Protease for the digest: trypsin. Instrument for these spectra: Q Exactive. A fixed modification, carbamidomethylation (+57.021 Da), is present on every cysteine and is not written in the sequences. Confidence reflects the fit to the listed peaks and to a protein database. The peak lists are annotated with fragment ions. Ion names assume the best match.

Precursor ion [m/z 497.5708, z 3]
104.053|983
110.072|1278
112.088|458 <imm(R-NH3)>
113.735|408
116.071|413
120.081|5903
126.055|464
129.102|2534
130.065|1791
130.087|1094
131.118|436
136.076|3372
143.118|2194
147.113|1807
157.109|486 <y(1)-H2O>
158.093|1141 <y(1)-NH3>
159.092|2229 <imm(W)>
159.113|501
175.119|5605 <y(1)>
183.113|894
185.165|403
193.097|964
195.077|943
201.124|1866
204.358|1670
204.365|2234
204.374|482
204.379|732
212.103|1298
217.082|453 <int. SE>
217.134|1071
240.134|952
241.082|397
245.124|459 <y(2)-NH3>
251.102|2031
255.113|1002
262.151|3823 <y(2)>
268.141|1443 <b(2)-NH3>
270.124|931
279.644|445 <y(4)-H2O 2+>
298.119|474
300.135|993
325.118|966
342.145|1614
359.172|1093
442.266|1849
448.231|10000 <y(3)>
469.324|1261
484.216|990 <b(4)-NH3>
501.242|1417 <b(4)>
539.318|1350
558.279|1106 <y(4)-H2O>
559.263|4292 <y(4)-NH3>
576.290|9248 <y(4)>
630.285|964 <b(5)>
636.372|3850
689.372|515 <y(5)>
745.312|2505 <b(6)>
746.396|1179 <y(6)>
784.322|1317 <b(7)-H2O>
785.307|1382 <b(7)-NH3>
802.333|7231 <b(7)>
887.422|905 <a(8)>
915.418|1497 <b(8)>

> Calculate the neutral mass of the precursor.
From (m/z − 1.00728) × 3 we get 1489.691 Da.

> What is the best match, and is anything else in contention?
1. QRSEEDGLQWSR, probability 99%

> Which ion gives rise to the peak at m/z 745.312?
That's b(6) at m/z 745.312, in other words the first 6 residues (QRSEED), charge 1+.

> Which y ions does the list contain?
y1, y2, y3, y4, y5 and y6.

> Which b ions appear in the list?
b4, b5, b6, b7 and b8.